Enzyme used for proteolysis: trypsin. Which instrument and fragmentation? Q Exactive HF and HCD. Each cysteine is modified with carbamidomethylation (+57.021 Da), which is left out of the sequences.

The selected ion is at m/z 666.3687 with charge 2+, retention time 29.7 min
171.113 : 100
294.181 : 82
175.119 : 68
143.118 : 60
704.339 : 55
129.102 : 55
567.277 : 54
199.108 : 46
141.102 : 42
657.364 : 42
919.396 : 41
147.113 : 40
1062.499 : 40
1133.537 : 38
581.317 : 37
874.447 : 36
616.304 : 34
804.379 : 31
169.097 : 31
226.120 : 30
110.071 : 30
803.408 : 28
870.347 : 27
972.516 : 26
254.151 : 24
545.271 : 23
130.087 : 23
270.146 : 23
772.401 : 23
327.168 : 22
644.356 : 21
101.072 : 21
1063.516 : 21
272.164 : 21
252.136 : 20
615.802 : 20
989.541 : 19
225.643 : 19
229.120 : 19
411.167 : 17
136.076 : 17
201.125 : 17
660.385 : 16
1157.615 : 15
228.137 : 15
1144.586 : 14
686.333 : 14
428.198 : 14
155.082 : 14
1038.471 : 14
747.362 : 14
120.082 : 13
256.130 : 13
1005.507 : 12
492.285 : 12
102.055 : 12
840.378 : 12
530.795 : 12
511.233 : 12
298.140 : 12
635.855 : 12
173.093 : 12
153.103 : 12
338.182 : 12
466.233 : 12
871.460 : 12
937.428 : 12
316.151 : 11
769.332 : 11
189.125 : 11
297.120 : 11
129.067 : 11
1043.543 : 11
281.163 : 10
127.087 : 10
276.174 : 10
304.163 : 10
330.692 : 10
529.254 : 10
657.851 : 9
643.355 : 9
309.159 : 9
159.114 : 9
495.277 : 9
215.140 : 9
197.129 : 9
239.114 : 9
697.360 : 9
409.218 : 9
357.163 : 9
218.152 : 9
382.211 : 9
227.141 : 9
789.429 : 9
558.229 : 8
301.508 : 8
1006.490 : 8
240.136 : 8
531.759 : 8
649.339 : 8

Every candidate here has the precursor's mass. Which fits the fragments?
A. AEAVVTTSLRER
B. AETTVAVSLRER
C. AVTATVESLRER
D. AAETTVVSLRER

Option C, AVTATVESLRER.

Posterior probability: 0.99
Identified fragments:
102.055  imm. E
143.118  a2
153.103  b2-H2O
171.113  b2
175.119  y1
254.151  b3-H2O
272.164  b3
298.140  VES-H2O internal
304.163  y2
316.151  VES internal
495.277  y8²⁺
530.795  y9²⁺
581.317  y10²⁺
643.355  y5-NH3
657.364  p-H2O²⁺
657.851  p-NH3²⁺
660.385  y5
772.401  y6-NH3
789.429  y6
871.460  y7-NH3
972.516  y8-NH3
989.541  y8
1043.543  y9-NH3
1144.586  y10-NH3
1157.615  b11
Probable second peptide in the scan: TPAGMAVHTGDFK, 2+, precursor 666.33. Ions: y1 147.113, b2 199.108, b3 270.146, y2 294.181, b4 327.168, y4 466.233, y5 567.277, y6 704.339, y7 803.408, y8 874.447, b11 1038.471